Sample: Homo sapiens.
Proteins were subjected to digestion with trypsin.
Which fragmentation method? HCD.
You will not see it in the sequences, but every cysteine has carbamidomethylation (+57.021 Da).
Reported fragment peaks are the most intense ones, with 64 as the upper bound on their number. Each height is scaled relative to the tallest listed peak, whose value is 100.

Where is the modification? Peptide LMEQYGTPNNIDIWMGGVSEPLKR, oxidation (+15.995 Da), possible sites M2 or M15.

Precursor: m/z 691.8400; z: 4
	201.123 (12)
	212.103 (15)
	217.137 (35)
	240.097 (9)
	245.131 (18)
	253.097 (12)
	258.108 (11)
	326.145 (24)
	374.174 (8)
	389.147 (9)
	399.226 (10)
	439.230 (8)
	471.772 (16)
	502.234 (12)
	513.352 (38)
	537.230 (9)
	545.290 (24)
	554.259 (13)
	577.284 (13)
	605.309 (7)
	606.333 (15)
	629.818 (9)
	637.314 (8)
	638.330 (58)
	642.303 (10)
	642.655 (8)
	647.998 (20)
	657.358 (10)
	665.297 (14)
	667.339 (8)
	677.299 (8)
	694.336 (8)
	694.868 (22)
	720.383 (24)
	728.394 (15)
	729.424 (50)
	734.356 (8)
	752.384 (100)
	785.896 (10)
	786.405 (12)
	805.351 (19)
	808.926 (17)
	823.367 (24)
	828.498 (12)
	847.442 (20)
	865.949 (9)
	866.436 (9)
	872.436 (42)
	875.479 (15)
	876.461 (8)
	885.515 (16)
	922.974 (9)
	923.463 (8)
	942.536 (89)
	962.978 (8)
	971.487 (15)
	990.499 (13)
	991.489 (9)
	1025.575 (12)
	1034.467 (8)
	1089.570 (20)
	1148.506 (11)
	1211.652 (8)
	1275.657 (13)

The modified site is M15, giving LMEQYGTPNNIDIWM[+15.9949]GGVSEPLKR. Compatible with y10 2+ at 545.290, y11 2+ at 638.330 and y13 2+ at 752.384: M15. Not compatible: M2.

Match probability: 99%
Fragment ions: 212.103: PN internal, 217.137: a2, 240.097: EQ-H2O internal, 245.131: b2, 258.108: EQ internal, 326.145: PNN internal, 374.174: b3, 389.147: MEQ internal, 439.230: PNNI internal, 471.772: y9 2+, 502.234: b4, 513.352: y4, 545.290: y10 2+, 554.259: PNNID internal, 606.333: y11-CH4SO 2+, 629.818: y11-NH3 2+, 638.330: y11 2+, 647.998: y17 3+, 665.297: b5, 667.339: PNNIDI internal, 694.868: y12 2+, 720.383: y13-CH4SO 2+, 729.424: y6, 752.384: y13 2+, 805.351: b7-H2O, 808.926: y14 2+, 823.367: b7, 828.498: y7, 865.949: y15 2+, 885.515: y8, 922.974: y16 2+, 942.536: y9, 962.978: y17-NH3 2+, 971.487: y17 2+, 1025.575: y10-CH4SO, 1034.467: b9, 1089.570: y10, 1148.506: b10, 1211.652: y11-CH4SO, 1275.657: y11